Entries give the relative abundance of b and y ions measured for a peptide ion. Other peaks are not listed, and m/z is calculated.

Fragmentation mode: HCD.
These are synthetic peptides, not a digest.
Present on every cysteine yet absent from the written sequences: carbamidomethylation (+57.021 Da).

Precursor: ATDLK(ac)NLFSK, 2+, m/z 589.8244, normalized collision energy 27
147.113(110) = y1
173.092(330) = b2
234.145(360) = y2
288.119(320) = b3
381.213(310) = y3
389.727(40) = y6++
401.203(90) = b4
446.269(160) = y7++
494.297(110) = y4
503.782(280) = y8++
554.306(290) = y9++
571.309(90) = b5
608.340(560) = y5
685.352(30) = b6
778.446(830) = y6
798.436(80) = b7
891.530(370) = y7
945.504(50) = b8
1006.557(1000) = y8
1032.536(20) = b9
1107.604(40) = y9

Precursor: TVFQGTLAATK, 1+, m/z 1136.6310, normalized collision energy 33
201.123(380) = b2
248.160(220) = y2
319.198(310) = y3
348.192(220) = b3
390.235(980) = y4
476.250(260) = b4
503.319(780) = y5
533.272(290) = b5
604.366(370) = y6
634.320(450) = b6
661.388(1000) = y7
747.404(270) = b7
789.446(430) = y8
818.441(320) = b8
889.478(190) = b9
936.515(930) = y9

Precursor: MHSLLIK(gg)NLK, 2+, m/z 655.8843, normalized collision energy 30
147.113(80) = y1
260.197(30) = y2
269.107(1000) = b2
356.139(200) = b3
374.240(100) = y3
469.223(90) = b4
582.307(100) = b5
590.364(350) = y9++
616.378(180) = y4
695.391(70) = b6
729.462(210) = y5
842.546(200) = y6
955.630(260) = y7
1042.662(870) = y8
1179.721(40) = y9

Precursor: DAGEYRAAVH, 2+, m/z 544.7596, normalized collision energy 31
156.077(1000) = y1
187.071(110) = b2
244.093(40) = b3
255.145(80) = y2
326.182(10) = y3
358.696(50) = y6++
373.135(20) = b4
397.219(20) = y4
417.691(10) = b8++
423.217(10) = y7++
451.728(100) = y8++
487.246(200) = y9++
553.320(20) = y5
692.300(10) = b6
716.384(50) = y6
763.337(10) = b7
834.374(80) = b8
845.426(20) = y7
902.448(70) = y8
933.442(310) = b9

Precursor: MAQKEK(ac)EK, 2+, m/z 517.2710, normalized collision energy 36
147.113(690) = y1
203.085(390) = b2
446.261(770) = y3
451.751(330) = y7++
575.304(710) = y4
703.398(1000) = y5
831.457(260) = y6

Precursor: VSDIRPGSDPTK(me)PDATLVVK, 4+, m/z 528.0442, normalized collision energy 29
147.113(30) = y1
187.108(70) = b2
246.181(30) = y2
492.808(30) = y9++
565.653(20) = y16+++
591.858(480) = y11++
603.347(350) = y17+++
641.690(400) = y18+++
670.700(1000) = y19+++
769.925(30) = y15++
842.498(30) = y8
882.960(50) = b17++
932.494(30) = b18++

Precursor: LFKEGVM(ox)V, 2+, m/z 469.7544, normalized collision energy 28
118.086(120) = y1
261.160(210) = b2
265.122(270) = y2
337.697(10) = b6++
364.190(20) = y3
389.255(30) = b3
411.215(70) = b7++
421.212(20) = y4
518.297(50) = b4
550.254(50) = y5
575.319(30) = b5
674.387(290) = b6
678.349(1000) = y6
821.423(110) = b7
825.417(730) = y7